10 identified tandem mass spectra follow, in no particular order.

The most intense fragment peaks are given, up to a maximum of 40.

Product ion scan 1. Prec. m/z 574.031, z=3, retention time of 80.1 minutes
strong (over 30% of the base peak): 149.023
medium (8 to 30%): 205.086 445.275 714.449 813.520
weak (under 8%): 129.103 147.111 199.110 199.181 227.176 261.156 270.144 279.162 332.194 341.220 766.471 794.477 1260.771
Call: LLAPTALGGLVGVLLANK
P(correct): 90%
Mods: none; Cleavages seen: 8 of 17; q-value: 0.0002; Observed mass: 1719.071 Da
Peak labels:
129.103	y1-H2O
147.111	y1
199.181	a2
227.176	b2
261.156	y2
270.144	internal APT
332.194	y3
341.220	internal LGGL
445.275	y4
714.449	y7
794.477	b9
813.520	y8

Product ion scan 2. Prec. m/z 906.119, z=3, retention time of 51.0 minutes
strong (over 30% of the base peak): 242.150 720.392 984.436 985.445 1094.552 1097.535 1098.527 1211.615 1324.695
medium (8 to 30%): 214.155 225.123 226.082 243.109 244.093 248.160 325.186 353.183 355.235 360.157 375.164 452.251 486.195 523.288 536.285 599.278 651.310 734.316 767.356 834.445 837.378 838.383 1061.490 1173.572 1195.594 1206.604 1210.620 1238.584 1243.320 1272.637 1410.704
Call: LQIQIM(ox)PEHEASQTPYNPFDLTK
P(correct): 90%
Mods: oxidation on M6; Cleavages seen: 8 of 22; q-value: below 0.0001; Observed mass: 2715.335 Da
Peak labels:
214.155	a2
225.123	b2-NH3
242.150	b2
248.160	y2
355.235	b3
360.157	internal PFD
375.164	internal PYN
720.392	y6
734.316	internal PYNPFD
834.445	y7
1094.552	y9
1195.594	y10
1410.704	y12

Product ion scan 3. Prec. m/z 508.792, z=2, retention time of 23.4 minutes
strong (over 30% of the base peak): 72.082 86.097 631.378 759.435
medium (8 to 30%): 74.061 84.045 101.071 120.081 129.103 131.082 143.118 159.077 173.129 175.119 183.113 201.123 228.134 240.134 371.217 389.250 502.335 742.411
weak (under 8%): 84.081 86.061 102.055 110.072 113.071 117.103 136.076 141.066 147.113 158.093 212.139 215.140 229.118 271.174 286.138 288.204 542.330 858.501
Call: GTVQEITLR
P(correct): 99%
Mods: none; Cleavages seen: 7 of 8; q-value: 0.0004; Observed mass: 1015.569 Da
Peak labels:
72.082	immonium V
74.061	immonium T
84.045	immonium E-H2O
86.097	immonium L/I
101.071	immonium Q
102.055	immonium E
131.082	a2
141.066	b2-H2O
158.093	y1-NH3
159.077	b2
173.129	internal TV-CO
175.119	y1
183.113	internal TV-H2O
201.123	internal TV
215.140	internal IT
228.134	internal VQ
240.134	b3-H2O
271.174	y2-NH3
288.204	y2
371.217	y6-H2O++
389.250	y3
502.335	y4
631.378	y5
742.411	y6-NH3
759.435	y6
858.501	y7

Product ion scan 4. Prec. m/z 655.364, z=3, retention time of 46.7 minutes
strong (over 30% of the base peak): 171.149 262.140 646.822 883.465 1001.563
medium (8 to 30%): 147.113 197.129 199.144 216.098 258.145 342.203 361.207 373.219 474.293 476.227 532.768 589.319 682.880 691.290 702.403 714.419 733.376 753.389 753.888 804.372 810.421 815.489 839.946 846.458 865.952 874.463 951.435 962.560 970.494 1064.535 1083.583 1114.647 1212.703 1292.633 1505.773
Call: VVSGGTHNHLFLLDLVDK
P(correct): 90%
Mods: none; Cleavages seen: 11 of 17; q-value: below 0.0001; Observed mass: 1963.070 Da
Peak labels:
147.113	y1
171.149	a2
199.144	b2
216.098	internal GGT
262.140	y2
342.203	internal LLD
361.207	y3
474.293	y4
589.319	y5
702.403	y6
815.489	y7
839.946	y15++
874.463	y16-H2O++
883.465	y16++
962.560	y8
1212.703	y10

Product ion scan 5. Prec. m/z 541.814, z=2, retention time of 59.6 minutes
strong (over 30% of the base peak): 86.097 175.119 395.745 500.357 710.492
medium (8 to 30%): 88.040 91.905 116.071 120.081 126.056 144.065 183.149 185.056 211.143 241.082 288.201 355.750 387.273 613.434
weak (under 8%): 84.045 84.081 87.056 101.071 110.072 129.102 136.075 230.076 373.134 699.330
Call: (ac)-TDNPLLVLR
P(correct): 99%
Mods: acetylation on the N-terminus; Cleavages seen: 7 of 8; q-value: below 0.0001; Observed mass: 1081.613 Da
Peak labels:
86.097	immonium L/I
87.056	immonium N
88.040	immonium D
116.071	a1
144.065	b1
175.119	y1
183.149	internal PL-CO
211.143	internal PL
230.076	internal DN
241.082	b2-H2O
288.201	y2
355.750	y6++
373.134	b3
387.273	y3
500.357	y4
613.434	y5
710.492	y6

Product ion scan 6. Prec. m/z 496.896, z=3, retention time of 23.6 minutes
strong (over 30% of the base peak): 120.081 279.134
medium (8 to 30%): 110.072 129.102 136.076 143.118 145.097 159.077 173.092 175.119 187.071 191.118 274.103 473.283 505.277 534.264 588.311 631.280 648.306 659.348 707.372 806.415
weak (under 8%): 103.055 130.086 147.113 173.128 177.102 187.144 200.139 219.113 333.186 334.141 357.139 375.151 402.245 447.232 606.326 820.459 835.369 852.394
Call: TGDTVYGFNSNTGR
P(correct): 99%
Mods: none; Cleavages seen: 9 of 13; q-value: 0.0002; Observed mass: 1487.666 Da
Peak labels:
120.081	immonium F
136.076	immonium Y
159.077	b2
175.119	y1
274.103	b3
333.186	y3
357.139	b4-H2O
375.151	b4
447.232	y4
534.264	y5
631.280	y6-NH3
648.306	y6
835.369	y8-NH3
852.394	y8

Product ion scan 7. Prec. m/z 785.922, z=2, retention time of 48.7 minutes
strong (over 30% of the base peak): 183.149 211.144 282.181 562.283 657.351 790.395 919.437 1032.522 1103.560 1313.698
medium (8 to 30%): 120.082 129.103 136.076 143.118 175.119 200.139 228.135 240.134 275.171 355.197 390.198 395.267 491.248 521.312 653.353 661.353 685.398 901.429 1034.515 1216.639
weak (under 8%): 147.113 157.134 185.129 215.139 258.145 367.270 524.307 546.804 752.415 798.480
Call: GSLPIALEEVATDGAK
P(correct): 99%
Mods: none; Cleavages seen: 12 of 15; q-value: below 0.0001; Observed mass: 1569.829 Da
Peak labels:
129.103	y1-H2O
147.113	y1
157.134	internal IA-CO
183.149	internal LP-CO
185.129	internal IA
200.139	y2-H2O
211.144	internal LP
240.134	b3-H2O
258.145	b3
275.171	y3
282.181	internal PIA
355.197	b4
390.198	y4
395.267	internal LPIA
491.248	y5
521.312	b6-H2O
524.307	internal PIALE
562.283	y6
653.353	internal PIALEE
657.351	y13++
661.353	y7
790.395	y8
901.429	y9-H2O
919.437	y9
1032.522	y10
1103.560	y11
1216.639	y12
1313.698	y13

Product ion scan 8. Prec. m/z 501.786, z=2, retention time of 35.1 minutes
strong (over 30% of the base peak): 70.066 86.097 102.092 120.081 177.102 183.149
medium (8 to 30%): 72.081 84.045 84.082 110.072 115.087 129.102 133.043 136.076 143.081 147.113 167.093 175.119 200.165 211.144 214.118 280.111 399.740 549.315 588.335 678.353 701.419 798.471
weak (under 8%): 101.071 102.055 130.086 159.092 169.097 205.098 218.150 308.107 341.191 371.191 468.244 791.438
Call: GFPIEQLAK
P(correct): 99%
Mods: none; Cleavages seen: 5 of 8; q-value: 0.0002; Observed mass: 1001.557 Da
Peak labels:
70.066	immonium P
84.045	immonium E-H2O
84.082	immonium K-NH3
86.097	immonium L/I
101.071	immonium Q
102.055	immonium E
120.081	immonium F
129.102	y1-H2O
130.086	y1-NH3
147.113	y1
177.102	a2
183.149	internal PI-CO
205.098	b2
211.144	internal PI
218.150	y2
371.191	internal IEQ
399.740	y7++
468.244	internal PIEQ
588.335	y5
701.419	y6
798.471	y7

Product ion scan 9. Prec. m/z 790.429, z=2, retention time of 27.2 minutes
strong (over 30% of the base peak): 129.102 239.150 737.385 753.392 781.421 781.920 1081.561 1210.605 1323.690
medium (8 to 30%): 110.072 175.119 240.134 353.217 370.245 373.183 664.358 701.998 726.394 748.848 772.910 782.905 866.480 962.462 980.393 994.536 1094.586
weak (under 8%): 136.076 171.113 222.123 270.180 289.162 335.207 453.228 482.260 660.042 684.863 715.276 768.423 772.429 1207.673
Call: QKLESQISTLYGGR
P(correct): 99%
Mods: none; Cleavages seen: 9 of 13; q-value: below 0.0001; Observed mass: 1578.843 Da
Peak labels:
136.076	immonium Y
175.119	y1
239.150	b2-H2O
240.134	b2-NH3
289.162	y3
353.217	b3-NH3
370.245	b3
482.260	b4-NH3
726.394	y13++
753.392	y7
781.421	parent-H2O++
781.920	parent-NH3++
866.480	y8
994.536	y9
1081.561	y10
1210.605	y11
1323.690	y12

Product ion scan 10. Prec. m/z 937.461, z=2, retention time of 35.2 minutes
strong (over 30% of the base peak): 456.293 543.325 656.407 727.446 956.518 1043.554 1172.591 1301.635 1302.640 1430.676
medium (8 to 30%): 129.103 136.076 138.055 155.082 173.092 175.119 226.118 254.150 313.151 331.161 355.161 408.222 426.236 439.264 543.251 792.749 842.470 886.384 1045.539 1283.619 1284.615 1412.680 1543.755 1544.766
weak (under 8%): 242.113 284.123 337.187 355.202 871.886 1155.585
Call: ATASLEEESNDALSPAIR
P(correct): 99%
Mods: none; Cleavages seen: 13 of 17; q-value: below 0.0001; Observed mass: 1872.907 Da
Peak labels:
155.082	b2-H2O
173.092	b2
175.119	y1
226.118	b3-H2O
313.151	b4-H2O
331.161	b4
426.236	b5-H2O
439.264	y4-NH3
456.293	y4
543.325	y5
656.407	y6
727.446	y7
842.470	y8
956.518	y9
1043.554	y10
1172.591	y11
1283.619	y12-H2O
1284.615	y12-NH3
1301.635	y12
1302.640	y12 M+1
1430.676	y13
1543.755	y14

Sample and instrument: The protease here was trypsin. Data were collected with HCD fragmentation on Q Exactive HF.